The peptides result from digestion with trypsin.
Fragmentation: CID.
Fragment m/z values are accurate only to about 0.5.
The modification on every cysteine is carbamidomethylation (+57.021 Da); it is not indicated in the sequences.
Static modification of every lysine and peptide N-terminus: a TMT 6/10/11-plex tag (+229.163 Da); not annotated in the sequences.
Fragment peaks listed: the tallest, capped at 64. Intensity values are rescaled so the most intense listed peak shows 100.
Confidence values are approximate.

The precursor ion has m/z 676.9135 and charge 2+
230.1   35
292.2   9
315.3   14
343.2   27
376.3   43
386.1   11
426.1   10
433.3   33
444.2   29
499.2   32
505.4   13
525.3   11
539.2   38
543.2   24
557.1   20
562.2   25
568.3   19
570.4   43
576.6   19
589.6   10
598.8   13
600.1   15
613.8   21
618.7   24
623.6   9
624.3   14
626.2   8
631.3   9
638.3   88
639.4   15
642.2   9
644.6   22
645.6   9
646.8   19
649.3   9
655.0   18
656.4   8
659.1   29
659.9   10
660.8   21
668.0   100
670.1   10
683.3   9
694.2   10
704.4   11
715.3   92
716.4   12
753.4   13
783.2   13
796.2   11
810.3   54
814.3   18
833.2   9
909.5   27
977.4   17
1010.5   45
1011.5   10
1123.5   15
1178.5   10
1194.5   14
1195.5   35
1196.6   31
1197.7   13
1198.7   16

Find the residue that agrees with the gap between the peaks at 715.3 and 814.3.
The spacing of 99.0 matches valine (V), whose residue mass is 99.1.

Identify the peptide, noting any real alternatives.
  LTVGDVYK [99%]

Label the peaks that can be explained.
376.3 = y(1); 539.2 = y(2); 638.3 = y(3); 753.4 = y(4); 810.3 = y(5); 909.5 = y(6); 1010.5 = y(7); 343.2 = b(1); 444.2 = b(2); 543.2 = b(3); 715.3 = b(5); 814.3 = b(6); 977.4 = b(7); 426.1 = b(2)-H2O; 525.3 = b(3)-H2O; 668.0 = prec-H2O²⁺; 639.4 = y(3) 13C; 716.4 = b(5) 13C; 1011.5 = y(7) 13C